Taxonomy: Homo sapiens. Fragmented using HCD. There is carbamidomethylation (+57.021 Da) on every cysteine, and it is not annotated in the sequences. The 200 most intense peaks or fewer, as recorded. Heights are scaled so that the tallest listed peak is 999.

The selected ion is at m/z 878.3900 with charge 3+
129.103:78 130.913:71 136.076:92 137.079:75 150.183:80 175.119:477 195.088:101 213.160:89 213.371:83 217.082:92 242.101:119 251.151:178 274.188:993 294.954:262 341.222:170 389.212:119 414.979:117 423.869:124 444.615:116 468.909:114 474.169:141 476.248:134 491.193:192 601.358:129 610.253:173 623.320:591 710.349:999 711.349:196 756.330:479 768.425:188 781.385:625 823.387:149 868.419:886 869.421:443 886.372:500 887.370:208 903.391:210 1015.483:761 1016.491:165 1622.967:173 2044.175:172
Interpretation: SGMNTPSVEPSDQASEFSASFSDVR selected as M+1 [0.90]
Chemical formula: C109H166N30O44S
Calculated monoisotopic mass: 2631.1395 Da
Share of listed intensity explained: 74%
Bond coverage: 11 of 24
Source protein: Lariat debranching enzyme (DBR1, Q9UK59)
Organism: Homo sapiens
Neutral mass: 2632.148 Da (M+1 peak)
Order taken from the database: S1-T5, P6-E9, P10-E16
Ion assignments:
175.119 → y1
274.188 → y2
389.212 → y3
476.248 → y4
623.320 → y5
710.349 → y6
781.385 → y7
868.419 → y8
1015.483 → y9
491.193 → b5
903.391 → b9
474.169 → b5-NH3
756.330 → b8-H2O
886.372 → b9-NH3
217.082 → int(SE)
711.349 → y6+i
869.421 → y8+i
887.370 → b9-NH3+i
1016.491 → y9+i